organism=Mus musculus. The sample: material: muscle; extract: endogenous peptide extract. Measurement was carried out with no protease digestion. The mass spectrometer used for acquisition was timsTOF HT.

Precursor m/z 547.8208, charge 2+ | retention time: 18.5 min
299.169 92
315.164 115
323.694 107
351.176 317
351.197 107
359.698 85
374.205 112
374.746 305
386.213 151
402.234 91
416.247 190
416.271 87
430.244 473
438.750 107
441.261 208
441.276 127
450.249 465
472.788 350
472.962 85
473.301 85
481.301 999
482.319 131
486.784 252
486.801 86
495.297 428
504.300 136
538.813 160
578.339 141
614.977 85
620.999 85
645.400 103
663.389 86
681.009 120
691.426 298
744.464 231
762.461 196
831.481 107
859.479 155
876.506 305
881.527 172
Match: GGVHVKLANLS
Est. probability: 0.99
Modified residues: none
Formula: C48H83N15O14
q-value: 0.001
Protein match: Creatine kinase M-type (Ckm, P07310)
Position in protein: 293-303
Matched peaks: {"430.244": "b9-NH3²⁺", "450.249": "b5", "495.297": "b10²⁺", "351.176": "b4", "876.506": "b9", "691.426": "b7", "486.784": "b10-NH3²⁺", "744.464": "y7", "441.261": "y8²⁺", "762.461": "b8", "881.527": "y8", "538.813": "p-H2O²⁺", "859.479": "b9-NH3", "578.339": "b6", "315.164": "y3-H2O", "438.750": "b9²⁺", "645.400": "y6", "299.169": "internal LAN"}